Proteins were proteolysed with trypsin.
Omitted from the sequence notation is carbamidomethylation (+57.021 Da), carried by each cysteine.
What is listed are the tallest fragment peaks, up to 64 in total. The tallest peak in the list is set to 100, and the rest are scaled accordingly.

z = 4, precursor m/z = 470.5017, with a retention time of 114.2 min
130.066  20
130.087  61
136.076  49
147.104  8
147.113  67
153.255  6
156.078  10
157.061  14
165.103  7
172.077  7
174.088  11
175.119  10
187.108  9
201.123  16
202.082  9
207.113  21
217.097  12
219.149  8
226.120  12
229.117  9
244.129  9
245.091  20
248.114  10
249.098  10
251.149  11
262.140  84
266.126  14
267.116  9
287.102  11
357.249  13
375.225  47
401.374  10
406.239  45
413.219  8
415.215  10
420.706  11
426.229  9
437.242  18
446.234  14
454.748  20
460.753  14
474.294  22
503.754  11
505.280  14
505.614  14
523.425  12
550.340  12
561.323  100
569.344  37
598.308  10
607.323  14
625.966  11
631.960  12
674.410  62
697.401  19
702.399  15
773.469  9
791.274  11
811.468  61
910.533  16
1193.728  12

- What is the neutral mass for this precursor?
  1877.978 Da, from (m/z − 1.00728) × 4.

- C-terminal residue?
  K = lysine.

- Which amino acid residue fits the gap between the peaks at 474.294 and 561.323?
  The match is serine (S): gap 87.029, residue mass 87.032.

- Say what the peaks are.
  y5 561.323, y2 262.140, y1 147.113, y6 674.410, y1-NH3 130.087, y7 811.468, y3 375.225, y7++ 406.239, y10++ 569.344, y4 474.294, y8 910.533, int. IS 201.123, int. QH 266.126, int. HI 251.149, a2 174.088, y2-H2O 244.129, int. SV 187.108, int. ID 229.117, b2 202.082

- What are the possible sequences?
    NSFQHQNLVHISVIDK (prob. 0.99)

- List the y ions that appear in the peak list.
  y1, y2, y3, y4, y5, y6, y7, y8 and y10.

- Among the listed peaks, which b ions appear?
  b2.

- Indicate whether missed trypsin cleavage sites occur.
  No site was missed.